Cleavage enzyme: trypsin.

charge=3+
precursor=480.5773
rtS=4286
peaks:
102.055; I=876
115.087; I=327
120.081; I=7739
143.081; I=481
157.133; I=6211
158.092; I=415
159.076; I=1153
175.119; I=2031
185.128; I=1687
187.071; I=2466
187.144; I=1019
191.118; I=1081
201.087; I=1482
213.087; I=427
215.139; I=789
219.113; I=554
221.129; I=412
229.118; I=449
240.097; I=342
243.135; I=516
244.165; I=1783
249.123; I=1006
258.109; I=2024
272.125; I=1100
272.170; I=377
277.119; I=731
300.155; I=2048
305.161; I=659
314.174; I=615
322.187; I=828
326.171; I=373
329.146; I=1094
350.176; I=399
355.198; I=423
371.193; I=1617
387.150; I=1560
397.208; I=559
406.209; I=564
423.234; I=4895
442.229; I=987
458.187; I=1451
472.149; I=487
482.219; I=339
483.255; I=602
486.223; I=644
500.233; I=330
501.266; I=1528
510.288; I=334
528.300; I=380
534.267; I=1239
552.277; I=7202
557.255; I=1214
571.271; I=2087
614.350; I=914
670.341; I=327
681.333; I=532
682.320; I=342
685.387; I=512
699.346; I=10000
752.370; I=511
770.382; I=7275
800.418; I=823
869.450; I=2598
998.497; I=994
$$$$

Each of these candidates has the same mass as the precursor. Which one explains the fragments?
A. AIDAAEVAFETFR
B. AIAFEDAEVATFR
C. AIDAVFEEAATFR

Candidate A: AIDAAEVAFETFR. Matches among the b and y ions: 15 for A, 5 for B and 6 for C.

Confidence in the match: very strong, 99%
Peak labels: imm. E (102.055), int. AA-CO (115.087), imm. F (120.081), int. AA (143.081), a2 (157.133), y1-NH3 (158.092), int. DA-CO (159.076), y1 (175.119), b2 (185.128), int. DA (187.071), int. AF-CO (191.118), int. AE (201.087), int. AF (219.113), int. TF-CO (221.129), int. ID (229.118), int. TF (249.123), int. DAA (258.109), int. AAE (272.125), int. FE (277.119), b3 (300.155), y2-NH3 (305.161), y2 (322.187), y5^2 (350.176), b4 (371.193), int. DAAE (387.150), y3-NH3 (406.209), y3 (423.234), b5 (442.229), y4-H2O (534.267), y4 (552.277), b6 (571.271), b7 (670.341), y5-H2O (681.333), y5-NH3 (682.320), y5 (699.346), y6-H2O (752.370), y6 (770.382), y7 (869.450), y8 (998.497)